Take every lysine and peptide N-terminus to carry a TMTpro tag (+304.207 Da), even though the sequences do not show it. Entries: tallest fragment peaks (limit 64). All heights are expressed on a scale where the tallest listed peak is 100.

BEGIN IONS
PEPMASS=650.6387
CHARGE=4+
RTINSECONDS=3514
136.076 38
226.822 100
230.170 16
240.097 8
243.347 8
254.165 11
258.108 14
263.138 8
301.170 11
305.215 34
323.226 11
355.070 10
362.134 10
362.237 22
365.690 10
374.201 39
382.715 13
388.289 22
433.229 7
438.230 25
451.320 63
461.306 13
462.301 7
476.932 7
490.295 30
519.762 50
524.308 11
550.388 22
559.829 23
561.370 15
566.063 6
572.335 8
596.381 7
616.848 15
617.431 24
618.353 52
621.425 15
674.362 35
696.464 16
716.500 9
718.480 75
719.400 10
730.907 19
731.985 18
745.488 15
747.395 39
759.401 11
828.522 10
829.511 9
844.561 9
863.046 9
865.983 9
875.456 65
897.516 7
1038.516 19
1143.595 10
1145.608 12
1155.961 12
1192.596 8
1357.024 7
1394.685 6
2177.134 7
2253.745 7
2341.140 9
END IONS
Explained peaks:
451.320 → y_1
550.388 → y_2
621.425 → y_3
718.480 → y_4
696.464 → y_7^2
731.985 → y_8^2
863.046 → y_10^2
362.237 → b_1
490.295 → b_2
618.353 → b_3
747.395 → b_4
875.456 → b_5
1038.516 → b_6
829.511 → y_5-17
462.301 → a_2
719.400 → a_4
240.097 → int QE-18
258.108 → int QE
263.138 → int YV
561.370 → int KQ
617.431 → int ALK
716.500 → int VALK
745.488 → int ALKQ
136.076 → imm Y
305.215 → whole tag
ID: GQQEQYVALKQPAVK - almost certain, 99%
PTMs: only the fixed ones | Calculated mass: 2598.5315 Da | Matched intensity: 51% | Bond coverage: 12 of 14 | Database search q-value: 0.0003

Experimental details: Proteins were cut into peptides with trypsin. Acquisition was done on Orbitrap Fusion Lumos.